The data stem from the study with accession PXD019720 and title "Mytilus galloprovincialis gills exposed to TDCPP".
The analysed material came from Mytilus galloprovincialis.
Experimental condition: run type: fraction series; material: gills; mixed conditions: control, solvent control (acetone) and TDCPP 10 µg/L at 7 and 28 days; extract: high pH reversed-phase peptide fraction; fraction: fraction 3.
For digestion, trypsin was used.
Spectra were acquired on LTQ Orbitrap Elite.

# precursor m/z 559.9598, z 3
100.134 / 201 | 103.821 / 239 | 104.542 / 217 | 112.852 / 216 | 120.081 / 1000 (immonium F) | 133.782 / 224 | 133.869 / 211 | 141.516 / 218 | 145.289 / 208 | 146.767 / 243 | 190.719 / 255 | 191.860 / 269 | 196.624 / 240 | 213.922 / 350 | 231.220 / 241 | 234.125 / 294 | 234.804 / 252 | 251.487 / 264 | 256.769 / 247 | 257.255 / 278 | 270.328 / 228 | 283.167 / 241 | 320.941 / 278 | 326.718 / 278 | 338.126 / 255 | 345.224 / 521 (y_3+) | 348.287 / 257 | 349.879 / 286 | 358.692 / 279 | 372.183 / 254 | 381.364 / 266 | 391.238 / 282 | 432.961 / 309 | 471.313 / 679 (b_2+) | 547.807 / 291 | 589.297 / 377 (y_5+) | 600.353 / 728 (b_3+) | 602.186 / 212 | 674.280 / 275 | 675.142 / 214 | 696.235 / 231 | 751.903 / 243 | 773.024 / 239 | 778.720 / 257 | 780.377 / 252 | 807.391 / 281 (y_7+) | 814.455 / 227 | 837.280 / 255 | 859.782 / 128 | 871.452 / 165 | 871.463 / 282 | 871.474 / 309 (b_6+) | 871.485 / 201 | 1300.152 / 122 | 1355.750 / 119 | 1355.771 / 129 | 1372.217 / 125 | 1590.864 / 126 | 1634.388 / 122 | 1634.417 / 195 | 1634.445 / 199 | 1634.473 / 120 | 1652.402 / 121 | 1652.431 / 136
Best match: (tmt)-LQEVGDFAEDIGR
Assignment confidence: 90%
Modified residues: a TMT 6/10/11-plex tag on the N-terminus
Chemical formula: C70[13C]4H117N18[15N]O25
Error: +0.2 ppm
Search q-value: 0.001
Protein match: Receptor expression-enhancing protein (MGAL_10B019678, A0A8B6C295)
Position in protein: 170-182
Protein's organism: Mytilus galloprovincialis
Residues whose order the peaks leave open: L1-Q2, V4-D6, F7-A8, E9-D10, I11-R13